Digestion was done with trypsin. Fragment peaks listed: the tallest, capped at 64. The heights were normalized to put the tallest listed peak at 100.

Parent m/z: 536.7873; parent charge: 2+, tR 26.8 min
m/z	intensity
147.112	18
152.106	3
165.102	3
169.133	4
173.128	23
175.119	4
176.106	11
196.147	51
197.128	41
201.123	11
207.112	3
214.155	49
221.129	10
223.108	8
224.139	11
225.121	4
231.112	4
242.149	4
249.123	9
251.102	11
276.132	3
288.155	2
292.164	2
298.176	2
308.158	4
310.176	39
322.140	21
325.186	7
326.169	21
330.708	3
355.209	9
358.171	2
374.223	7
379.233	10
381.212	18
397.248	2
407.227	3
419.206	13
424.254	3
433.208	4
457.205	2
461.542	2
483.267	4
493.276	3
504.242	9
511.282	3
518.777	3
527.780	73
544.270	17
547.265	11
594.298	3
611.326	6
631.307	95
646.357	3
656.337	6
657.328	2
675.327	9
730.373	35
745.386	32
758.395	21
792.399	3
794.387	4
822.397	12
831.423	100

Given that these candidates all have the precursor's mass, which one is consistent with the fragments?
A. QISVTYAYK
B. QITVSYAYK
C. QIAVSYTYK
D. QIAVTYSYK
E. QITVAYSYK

Final answer: B, QITVSYAYK.

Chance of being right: 99%
Explained peaks:
831.423,y7
631.307,y5
527.780,p-H2O 2+
214.155,a2
310.176,y2
730.373,y6
745.386,b7-H2O
173.128,internal TV-CO
322.140,internal SYA
326.169,b3-NH3
381.212,y3
147.112,y1
544.270,y4
224.139,b2-H2O
251.102,internal SY
201.123,internal TV
675.327,b6-NH3
223.108,internal SY-CO
325.186,b3-H2O
225.121,b2-NH3
242.149,b2
511.282,b5-H2O
424.254,b4-H2O
292.164,y2-H2O
288.155,internal TVS